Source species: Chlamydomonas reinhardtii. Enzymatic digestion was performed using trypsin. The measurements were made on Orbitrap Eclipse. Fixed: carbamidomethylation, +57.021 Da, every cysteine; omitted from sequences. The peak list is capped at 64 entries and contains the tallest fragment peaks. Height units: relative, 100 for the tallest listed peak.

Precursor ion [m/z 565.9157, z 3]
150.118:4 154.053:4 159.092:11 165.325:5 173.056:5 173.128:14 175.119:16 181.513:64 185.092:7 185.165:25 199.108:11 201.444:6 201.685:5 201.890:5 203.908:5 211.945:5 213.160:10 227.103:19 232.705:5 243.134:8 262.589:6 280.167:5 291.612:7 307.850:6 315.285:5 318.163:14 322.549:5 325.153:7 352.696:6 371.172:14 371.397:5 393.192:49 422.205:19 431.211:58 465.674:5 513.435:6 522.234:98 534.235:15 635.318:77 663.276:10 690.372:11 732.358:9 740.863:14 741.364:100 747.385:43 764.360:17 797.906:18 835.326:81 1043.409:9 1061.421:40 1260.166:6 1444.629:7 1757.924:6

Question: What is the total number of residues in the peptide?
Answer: It has 14 residues.

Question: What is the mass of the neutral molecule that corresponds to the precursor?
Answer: With 1.00728 as the proton mass, (m/z − 1.00728) × 3 = 1694.725 Da.

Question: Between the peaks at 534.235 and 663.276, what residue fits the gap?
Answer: Observed 129.041, residue mass 129.043, matched to glutamate (E).

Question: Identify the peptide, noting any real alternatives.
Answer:
* SPWYEGDPELESMR (99%)

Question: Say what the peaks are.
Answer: 159.092 -> imm. W; 173.056 -> int. GD; 175.119 -> y1; 185.092 -> b2; 199.108 -> int. PE-CO; 227.103 -> int. PE; 243.134 -> int. EL; 318.163 -> y5(2+); 371.172 -> b3; 393.192 -> y3; 422.205 -> y7-H2O(2+); 431.211 -> y7(2+); 522.234 -> y4; 534.235 -> b4; 635.318 -> y5; 663.276 -> b5; 764.360 -> y6; 835.326 -> b7; 1043.409 -> b9-H2O; 1061.421 -> b9